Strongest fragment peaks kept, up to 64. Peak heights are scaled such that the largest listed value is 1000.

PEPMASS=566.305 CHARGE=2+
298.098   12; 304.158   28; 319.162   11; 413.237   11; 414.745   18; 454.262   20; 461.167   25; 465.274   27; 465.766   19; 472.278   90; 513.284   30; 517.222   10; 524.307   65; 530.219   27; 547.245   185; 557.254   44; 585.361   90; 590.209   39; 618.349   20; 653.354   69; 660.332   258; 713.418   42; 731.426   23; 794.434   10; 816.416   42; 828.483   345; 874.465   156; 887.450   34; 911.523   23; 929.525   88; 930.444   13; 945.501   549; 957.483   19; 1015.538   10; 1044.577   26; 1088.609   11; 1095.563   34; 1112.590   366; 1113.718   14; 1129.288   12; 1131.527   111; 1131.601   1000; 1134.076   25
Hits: {"SVAK[hydroxyisobutyryl]LQDER": "90%"}
Calculated monoisotopic mass: 1130.5932 Da
Explained intensity: 61%
Peaks accounted for: 1131.601: precursor, 945.501: y_7, 660.332: y_5, 547.245: y_4, 874.465: y_6, 472.278: b_4, 585.361: b_5, 713.418: b_6, 304.158: y_2, 530.219: y_4-NH3, 1044.577: y_8, 454.262: b_4-H2O, 957.483: b_8

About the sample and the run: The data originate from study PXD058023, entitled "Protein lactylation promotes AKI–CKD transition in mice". The sample analysed here came from Mus musculus. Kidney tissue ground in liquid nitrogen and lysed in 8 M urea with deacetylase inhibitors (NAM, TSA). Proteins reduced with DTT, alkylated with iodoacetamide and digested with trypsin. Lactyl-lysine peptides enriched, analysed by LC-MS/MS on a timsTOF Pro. Experimental condition: material: kidney. The proteins had been digested by trypsin. The experiment used timsTOF Pro as its mass spectrometer. Note that fragments of known charge are reported as if singly charged.